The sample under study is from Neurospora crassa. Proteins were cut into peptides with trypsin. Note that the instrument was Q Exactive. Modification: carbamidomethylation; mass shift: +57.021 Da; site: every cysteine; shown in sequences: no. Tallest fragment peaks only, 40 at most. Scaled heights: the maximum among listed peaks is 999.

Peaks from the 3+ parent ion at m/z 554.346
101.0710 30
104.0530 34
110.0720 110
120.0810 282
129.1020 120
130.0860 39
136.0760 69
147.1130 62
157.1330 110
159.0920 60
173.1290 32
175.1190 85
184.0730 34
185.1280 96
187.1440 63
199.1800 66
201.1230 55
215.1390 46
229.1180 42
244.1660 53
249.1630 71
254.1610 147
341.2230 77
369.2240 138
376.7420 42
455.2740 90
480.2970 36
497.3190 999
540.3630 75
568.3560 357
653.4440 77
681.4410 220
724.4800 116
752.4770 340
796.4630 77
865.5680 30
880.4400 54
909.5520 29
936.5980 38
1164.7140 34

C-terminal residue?
It is lysine (K).

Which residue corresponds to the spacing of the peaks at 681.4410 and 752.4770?
Peak-to-peak difference 71.0360; matches alanine (A), residue mass 71.0371.

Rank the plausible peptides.
RAVAGLLALALDPRPK
Confidence in the match: secure, 99%

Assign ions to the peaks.
ion	m/z
y1	147.11
y2	244.17
y4	497.32
y4++	249.16
y7	796.46
y8	909.55
b5	455.27
b6	568.36
b7	681.44
b7++	341.22
b8	752.48
b8++	376.74
b9	865.57
b10	936.60
b12	1164.71
y1-H2O	129.10
y1-NH3	130.09
y4-NH3	480.30
a6	540.36
a7	653.44
a8	724.48
int. LA-CO	157.13
int. LA	185.13
int. LD-CO	201.12
int. LD	229.12
int. PR	254.16

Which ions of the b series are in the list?
b5, b6, b7, b8, b9, b10 and b12.

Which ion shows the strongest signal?
Peak m/z 497.3190 -> y4: the last 4 residues (PRPK), charge 1+.